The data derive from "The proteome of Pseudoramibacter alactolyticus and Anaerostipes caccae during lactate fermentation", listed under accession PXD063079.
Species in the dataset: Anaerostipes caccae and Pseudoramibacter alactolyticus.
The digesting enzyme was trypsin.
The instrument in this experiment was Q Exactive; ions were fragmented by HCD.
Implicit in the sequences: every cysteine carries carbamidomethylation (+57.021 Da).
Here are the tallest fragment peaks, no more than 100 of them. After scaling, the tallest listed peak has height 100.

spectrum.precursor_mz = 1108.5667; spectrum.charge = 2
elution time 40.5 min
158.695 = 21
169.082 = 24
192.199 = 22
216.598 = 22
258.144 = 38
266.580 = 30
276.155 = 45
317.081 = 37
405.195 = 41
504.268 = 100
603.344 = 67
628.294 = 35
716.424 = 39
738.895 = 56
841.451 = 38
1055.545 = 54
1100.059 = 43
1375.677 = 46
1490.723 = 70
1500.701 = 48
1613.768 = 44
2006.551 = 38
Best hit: KAINEGLDVDMDQAIVVEEK
Confidence: 0.90
Could also be: none in contention
Modified residues: none; Theoretical neutral mass: 2215.1042 Da; Error: +6.6 ppm; Organism: Anaerostipes caccae; Neutral mass: 2215.119 Da; Residues the ladder does not order: K1-L7, V9-D10, M11-A14, E19-K20
Peak assignments: y2-H2O = 258.144, y2 = 276.155, y3 = 405.195, y4 = 504.268, y5 = 603.344, y6 = 716.424, b8 = 841.451, b10 = 1055.545, p-NH3++ = 1100.059, y12 = 1375.677, y13 = 1490.723, b14 = 1500.701, b15 = 1613.768